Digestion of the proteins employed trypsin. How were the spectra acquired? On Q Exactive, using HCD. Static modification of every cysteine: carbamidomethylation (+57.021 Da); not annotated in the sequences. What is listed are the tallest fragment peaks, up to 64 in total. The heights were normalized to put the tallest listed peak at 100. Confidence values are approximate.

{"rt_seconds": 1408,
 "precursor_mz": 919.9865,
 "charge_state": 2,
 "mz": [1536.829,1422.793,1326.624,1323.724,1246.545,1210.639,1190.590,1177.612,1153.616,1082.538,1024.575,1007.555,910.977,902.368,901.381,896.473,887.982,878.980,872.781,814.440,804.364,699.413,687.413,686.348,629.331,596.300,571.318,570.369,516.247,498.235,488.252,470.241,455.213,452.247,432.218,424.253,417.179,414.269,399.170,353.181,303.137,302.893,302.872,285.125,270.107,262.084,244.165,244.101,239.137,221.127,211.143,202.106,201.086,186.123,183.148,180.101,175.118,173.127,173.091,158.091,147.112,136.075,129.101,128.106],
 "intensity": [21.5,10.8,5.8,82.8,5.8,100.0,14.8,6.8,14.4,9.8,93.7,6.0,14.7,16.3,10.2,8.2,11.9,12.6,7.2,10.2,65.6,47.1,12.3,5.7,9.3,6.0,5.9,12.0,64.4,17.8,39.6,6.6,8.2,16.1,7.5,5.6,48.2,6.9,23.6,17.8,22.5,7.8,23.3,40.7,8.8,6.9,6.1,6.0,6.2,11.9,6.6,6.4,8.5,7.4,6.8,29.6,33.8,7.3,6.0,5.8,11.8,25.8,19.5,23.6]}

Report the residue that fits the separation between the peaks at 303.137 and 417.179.
They sit 114.042 apart, and that matches asparagine (N) (residue mass 114.043).

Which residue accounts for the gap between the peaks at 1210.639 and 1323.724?
A gap of 113.085 fits leucine or isoleucine (L/I), residue mass 113.084.

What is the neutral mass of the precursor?
1837.958 Da, i.e. (m/z − 1.00728) × 2.

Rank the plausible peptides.
(ac)-IM(ox)NVIGEPIDERGPIK
Estimated confidence: 85%

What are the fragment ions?
147.112: y_1 +K; 414.269: y_4 +GPI; 570.369: y_5 +R; 699.413: y_6 +E; 814.440: y_7 +D; 1024.575: y_9 +PI; 1153.616: y_10 +E; 1210.639: y_11 +G; 1323.724: y_12 +I; 1422.793: y_13 +V; 1536.829: y_14 +N; 303.137: b_2 +(ac)-IM(ox); 417.179: b_3 +N; 516.247: b_4 +V; 629.331: b_5 +I; 686.348: b_6 +G; 129.101: y_1-18; 1007.555: y_9-17; 239.137: b_2-64; 285.125: b_2-18; 353.181: b_3-64; 399.170: b_3-18; 452.247: b_4-64; 498.235: b_4-18; 128.106: a_1; 488.252: a_4; 887.982: precursor-64^2+; 910.977: precursor-18^2+; 183.148: int. PI-28; 211.143: int. PI; 262.084: int. M(ox)N; 455.213: int. EPID

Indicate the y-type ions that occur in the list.
y1, y4, y5, y6, y7, y9, y10, y11, y12, y13 and y14.